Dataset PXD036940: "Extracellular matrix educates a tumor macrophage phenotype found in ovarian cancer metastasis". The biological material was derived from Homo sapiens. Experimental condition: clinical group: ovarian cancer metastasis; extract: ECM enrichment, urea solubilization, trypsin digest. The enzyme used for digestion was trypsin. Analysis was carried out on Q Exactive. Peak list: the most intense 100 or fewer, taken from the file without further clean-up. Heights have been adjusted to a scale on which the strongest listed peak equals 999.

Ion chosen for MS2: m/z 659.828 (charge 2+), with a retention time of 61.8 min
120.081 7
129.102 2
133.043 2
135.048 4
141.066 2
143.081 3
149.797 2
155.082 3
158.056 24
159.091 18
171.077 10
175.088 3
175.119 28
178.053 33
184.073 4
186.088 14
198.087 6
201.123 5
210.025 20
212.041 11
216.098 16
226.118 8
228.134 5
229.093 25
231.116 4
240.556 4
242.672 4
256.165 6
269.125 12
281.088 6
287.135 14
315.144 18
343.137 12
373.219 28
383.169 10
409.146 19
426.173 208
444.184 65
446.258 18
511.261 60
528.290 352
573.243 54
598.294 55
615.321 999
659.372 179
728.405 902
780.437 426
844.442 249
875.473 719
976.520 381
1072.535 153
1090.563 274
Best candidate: [+43.0058]-NANTFISPQQR
Chance of being right: 90%
Runners-up: n/a
Formula: C55H87N19O19
Matched intensity: 78%
Source protein: Matrix Gla protein (MGP, P08493)
Position in protein: 39-49
Organism: Homo sapiens
Precursor neutral mass: 1317.641 Da
Peak assignments:
175.119 y1
528.290 y4
615.321 y5
728.405 y6
875.473 y7
976.520 y8
1090.563 y9
158.056 b1
229.093 b2
343.137 b3
444.184 b4
511.261 y4-NH3
598.294 y5-NH3
426.173 b4-H2O
573.243 b5-H2O
315.144 a3
186.088 internal AN
198.087 internal NT-H2O
201.123 internal IS
216.098 internal NT
226.118 internal PQ
269.125 internal ANT-H2O
287.135 internal ANT
120.081 imm F